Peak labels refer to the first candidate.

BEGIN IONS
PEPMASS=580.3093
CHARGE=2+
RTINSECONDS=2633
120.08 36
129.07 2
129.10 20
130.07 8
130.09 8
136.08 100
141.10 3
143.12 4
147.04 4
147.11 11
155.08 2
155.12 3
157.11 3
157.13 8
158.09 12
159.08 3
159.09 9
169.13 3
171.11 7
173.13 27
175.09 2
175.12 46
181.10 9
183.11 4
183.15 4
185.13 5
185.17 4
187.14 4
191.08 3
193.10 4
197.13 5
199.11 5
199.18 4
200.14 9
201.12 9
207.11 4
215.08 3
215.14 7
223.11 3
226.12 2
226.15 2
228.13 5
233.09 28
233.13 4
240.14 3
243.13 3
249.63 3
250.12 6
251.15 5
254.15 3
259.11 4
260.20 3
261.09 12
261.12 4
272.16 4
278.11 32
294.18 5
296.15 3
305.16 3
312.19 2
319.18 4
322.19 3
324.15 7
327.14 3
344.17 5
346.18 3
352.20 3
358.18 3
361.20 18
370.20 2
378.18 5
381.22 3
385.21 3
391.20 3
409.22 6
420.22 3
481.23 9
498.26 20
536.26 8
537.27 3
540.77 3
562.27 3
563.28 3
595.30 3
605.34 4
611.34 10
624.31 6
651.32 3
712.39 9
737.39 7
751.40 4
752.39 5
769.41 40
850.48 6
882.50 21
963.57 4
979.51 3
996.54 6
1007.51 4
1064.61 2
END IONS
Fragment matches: immonium Y at 136.08; y1 at 175.12; y6 at 769.41; b2 at 278.11; y7 at 882.50; y3 at 498.26; y2 at 361.20; y1-NH3 at 158.09; b2-NH3 at 261.09; y4 at 611.34; y5 at 712.39; y3-NH3 at 481.23; int NL-CO at 200.14; immonium W at 159.09; int LG at 171.11; int HW at 324.15; int TI at 215.14; y8 at 996.54; int GTIH at 409.22; a2 at 250.12; y6-NH3 at 752.39; int NL at 228.13; y2-NH3 at 344.17; int TI-H2O at 197.13; int IH at 251.15; y6-H2O at 751.40; int LG-CO at 143.12; int TI-CO at 187.14; int LGT at 272.16; int LGT-H2O at 254.15; int TIH at 352.20; int HW-CO at 296.15; int GT at 159.08; b3 at 391.20; y8-NH3 at 979.51; y1-H2O at 157.11; y6 2+ at 385.21
Proposed peptide: YNLGTIHWR (90%)
Calculated mass: 1158.5934 Da
Precursor error: +9.2 ppm
Explained intensity: 56%
Bond coverage: 8 of 8
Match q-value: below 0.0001
Protein's organism: Homo sapiens
Measured neutral mass: 1158.604 Da

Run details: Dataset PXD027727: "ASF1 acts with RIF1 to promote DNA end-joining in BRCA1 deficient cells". The sample derives from Homo sapiens. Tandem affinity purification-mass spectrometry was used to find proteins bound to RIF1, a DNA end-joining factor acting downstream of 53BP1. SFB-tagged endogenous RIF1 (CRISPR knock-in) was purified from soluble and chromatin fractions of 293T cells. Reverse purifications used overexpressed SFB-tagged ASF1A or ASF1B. The sample: strain: HEK293T; material: cells; genotype: overexpression of SFB-tagged ASF1A; treatment: bait: SFB-ASF1A; extract: tandem affinity purification. Digestion: trypsin. Fragment spectra were generated by HCD and measured on Q Exactive HF.